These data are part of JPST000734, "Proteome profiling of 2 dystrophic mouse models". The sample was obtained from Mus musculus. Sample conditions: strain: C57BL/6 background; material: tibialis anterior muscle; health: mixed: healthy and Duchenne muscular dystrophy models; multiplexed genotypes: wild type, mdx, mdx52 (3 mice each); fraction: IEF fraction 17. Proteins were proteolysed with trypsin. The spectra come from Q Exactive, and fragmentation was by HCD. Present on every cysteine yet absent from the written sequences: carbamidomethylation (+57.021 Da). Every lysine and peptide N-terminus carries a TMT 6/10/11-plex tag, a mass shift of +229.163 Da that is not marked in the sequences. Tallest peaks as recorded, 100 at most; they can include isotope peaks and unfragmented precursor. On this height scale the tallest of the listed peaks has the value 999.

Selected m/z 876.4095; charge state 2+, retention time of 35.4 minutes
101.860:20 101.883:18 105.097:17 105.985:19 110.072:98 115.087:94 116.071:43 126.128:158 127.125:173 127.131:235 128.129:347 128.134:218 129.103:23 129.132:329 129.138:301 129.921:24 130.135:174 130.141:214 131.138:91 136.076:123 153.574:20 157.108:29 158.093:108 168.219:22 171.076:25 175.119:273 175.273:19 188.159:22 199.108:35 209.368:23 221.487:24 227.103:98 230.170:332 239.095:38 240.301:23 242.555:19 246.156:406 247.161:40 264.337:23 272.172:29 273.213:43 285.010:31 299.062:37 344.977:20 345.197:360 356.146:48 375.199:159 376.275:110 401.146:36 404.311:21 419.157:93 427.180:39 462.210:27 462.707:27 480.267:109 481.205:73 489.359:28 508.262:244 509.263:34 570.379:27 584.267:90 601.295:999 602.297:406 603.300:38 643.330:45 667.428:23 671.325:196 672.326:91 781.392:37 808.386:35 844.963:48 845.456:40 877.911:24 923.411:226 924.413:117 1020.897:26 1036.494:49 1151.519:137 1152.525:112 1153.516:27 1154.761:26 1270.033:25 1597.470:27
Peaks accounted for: 175.119 is y1, 246.156 is y2, 375.199 is y3, 601.295 is y5, 345.197 is b1, 508.262 is b2, 671.325 is b3, 808.386 is b4, 923.411 is b5, 1036.494 is b6, 1151.519 is b7, 157.108 is y1-H2O, 158.093 is y1-NH3, 584.267 is y5-NH3, 480.267 is a2, 643.330 is a3, 199.108 is internal-PE-CO, 227.103 is internal-PE, 356.146 is internal-PEE, 427.180 is internal-PEEA, 481.205 is internal-HDLD, 110.072 is immonium H, 136.076 is immonium Y, 230.170 is cleaved tag, 126.128 is reporter, 127.125 is reporter, 127.131 is reporter, 128.129 is reporter, 128.134 is reporter, 129.132 is reporter, 129.138 is reporter, 130.135 is reporter, 130.141 is reporter, 131.138 is reporter, 247.161 is y2 isotope, 509.263 is b2 isotope, 602.297 is y5 isotope, 603.300 is y5 2nd isotope, 672.326 is b3 isotope, 924.413 is b5 isotope, 1152.525 is b7 isotope
Best hit: DYYHDLDPEEAR
Confidence: 0.99
Share of listed intensity explained: 85%; Backbone bonds with an ion: 10 of 11; Measured neutral mass: 1750.804 Da; Stretches of unproven order: P8-E9